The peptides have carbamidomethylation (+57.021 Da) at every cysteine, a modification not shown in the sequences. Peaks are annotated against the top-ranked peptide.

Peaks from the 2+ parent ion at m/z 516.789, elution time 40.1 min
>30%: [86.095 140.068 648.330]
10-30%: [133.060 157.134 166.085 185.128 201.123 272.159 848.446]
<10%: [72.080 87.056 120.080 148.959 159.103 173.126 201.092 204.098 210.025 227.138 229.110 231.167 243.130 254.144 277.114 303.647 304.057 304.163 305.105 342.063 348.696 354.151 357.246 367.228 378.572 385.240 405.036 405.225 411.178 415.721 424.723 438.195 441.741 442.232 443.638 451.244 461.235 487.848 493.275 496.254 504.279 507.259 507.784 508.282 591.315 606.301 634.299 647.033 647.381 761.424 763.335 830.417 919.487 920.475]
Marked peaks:
| m/z | ion |
|---|---|
| 72.080 | imm V |
| 86.095 | imm L/I |
| 157.134 | a2+ |
| 185.128 | b2+ |
| 272.159 | b3+ |
| 304.163 | y2+ |
| 367.228 | b4-H2O+ |
| 385.240 | b4+ |
| 415.721 | y8-H2O++ |
| 424.723 | y8++ |
| 451.244 | y9-H2O++ |
| 504.279 | y4+ |
| 507.784 | parent-H2O++ |
| 508.282 | parent-NH3++ |
| 591.315 | y5+ |
| 648.330 | y6+ |
| 761.424 | y7+ |
| 848.446 | y8+ |
| 919.487 | y9+ |
Leading candidate: LASLGSVTER
Estimated probability: 0.99
Runners-up: nothing close
Modifications: none; Formula: C43H77N13O16; Explained intensity: 40%; Backbone bonds with an ion: 7 of 9; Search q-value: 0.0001; Source protein: Universal stress protein (usp26, I3R3K0); Protein's organism: Haloferax mediterranei; Neutral mass: 1031.563 Da

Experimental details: organism=Haloferax mediterranei ATCC 33500. Experimental condition: strain: R-4 (ATCC 33500); material: membrane fraction (detergent micelles); genotype: wild type; treatment: anaerobic with 50 mM nitrate (denitrifying); time: 6 days anaerobic incubation; medium: 20% salt water with 0.5% yeast extract; extract: Triton X-100 solubilised membrane proteins; method: reversed-phase peptide LC, positive ESI QTOF, Auto MS/MS. Digestion protease: trypsin. Fragmented using CID.